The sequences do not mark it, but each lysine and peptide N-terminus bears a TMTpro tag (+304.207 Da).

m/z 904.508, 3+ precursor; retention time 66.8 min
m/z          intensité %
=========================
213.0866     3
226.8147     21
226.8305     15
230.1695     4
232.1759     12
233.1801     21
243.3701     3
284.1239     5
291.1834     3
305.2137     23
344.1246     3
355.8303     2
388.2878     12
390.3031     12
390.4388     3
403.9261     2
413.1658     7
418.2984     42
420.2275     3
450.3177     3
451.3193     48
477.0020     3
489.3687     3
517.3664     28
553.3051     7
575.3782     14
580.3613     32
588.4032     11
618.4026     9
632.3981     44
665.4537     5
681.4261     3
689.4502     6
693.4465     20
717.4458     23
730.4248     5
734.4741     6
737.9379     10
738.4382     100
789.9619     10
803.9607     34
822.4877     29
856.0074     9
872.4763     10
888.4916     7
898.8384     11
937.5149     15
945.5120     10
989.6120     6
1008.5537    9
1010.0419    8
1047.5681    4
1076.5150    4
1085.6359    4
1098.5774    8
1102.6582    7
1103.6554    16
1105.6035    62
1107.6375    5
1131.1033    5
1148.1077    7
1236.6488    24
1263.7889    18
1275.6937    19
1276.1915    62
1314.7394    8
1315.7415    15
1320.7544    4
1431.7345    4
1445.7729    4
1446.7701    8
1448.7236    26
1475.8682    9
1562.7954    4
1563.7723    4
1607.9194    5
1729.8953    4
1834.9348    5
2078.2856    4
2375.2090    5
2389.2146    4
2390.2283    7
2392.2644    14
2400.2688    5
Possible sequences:
1. LVAEKNPDMPADELEK, probability 0.99
PTMs: only the fixed ones
Chemical formula: C101[13C]21H202N22[15N]6O37S
Intensity explained: 62%
Bond coverage: 14 of 15
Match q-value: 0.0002
Fragment annotation:
451.3193	y1
580.3613	y2
693.4465	y3
822.4877	y4
937.5149	y5
1008.5537	y6
1105.6035	y7
553.3051	y7++
1236.6488	y8
1448.7236	y10
418.2984	b1
517.3664	b2
588.4032	b3
717.4458	b4
575.3782	b5++
1263.7889	b6
632.3981	b6++
1475.8682	b8
738.4382	b8++
803.9607	b9++
945.5120	b12++
1010.0419	b13++
1131.1033	b15++
390.3031	a1
489.3687	a2
689.4502	a4
898.8384	p-NH3+++
213.0866	internal-PD
284.1239	internal-PAD
344.1246	internal-PDM
413.1658	internal-PADE
305.2137	whole tag

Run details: Digestion: trypsin. Which instrument? Orbitrap Fusion Lumos.